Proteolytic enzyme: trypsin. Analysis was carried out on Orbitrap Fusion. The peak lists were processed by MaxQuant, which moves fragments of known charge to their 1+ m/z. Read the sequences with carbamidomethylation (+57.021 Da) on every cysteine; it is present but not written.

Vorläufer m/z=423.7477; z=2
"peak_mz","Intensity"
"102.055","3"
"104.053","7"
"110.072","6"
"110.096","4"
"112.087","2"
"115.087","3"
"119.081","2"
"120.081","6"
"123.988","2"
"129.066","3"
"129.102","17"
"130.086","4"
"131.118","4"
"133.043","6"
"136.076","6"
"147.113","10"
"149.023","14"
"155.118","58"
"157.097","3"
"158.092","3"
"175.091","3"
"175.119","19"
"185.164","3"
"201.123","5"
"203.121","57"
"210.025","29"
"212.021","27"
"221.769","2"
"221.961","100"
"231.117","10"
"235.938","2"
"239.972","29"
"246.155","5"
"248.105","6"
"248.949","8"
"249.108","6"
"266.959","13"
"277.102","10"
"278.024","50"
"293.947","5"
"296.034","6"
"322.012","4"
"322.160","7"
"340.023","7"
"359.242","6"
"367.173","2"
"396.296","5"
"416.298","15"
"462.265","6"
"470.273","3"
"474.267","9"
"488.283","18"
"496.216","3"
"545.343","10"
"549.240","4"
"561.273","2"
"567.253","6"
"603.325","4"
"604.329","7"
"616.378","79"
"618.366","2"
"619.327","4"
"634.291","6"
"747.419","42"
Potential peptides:
1. VMAELRK (confidence 98%)
Elemental formula: C36H67N11O10S
Calculated monoisotopic mass: 845.4793 Da
Matched intensity: 32%
Bonds covered: 5 of 6
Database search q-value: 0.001
Residues whose order the peaks leave open: L5-R6
Peak labels: 616.378 = y(5), 203.121 = a(2), 747.419 = y(6), 129.102 = y(1)-18, 416.298 = y(3), 147.113 = y(1), 545.343 = y(4), 231.117 = b(2), 104.053 = immonium M, 130.086 = y(1)-17, 470.273 = int AELR, 102.055 = immonium E, 112.087 = immonium R-17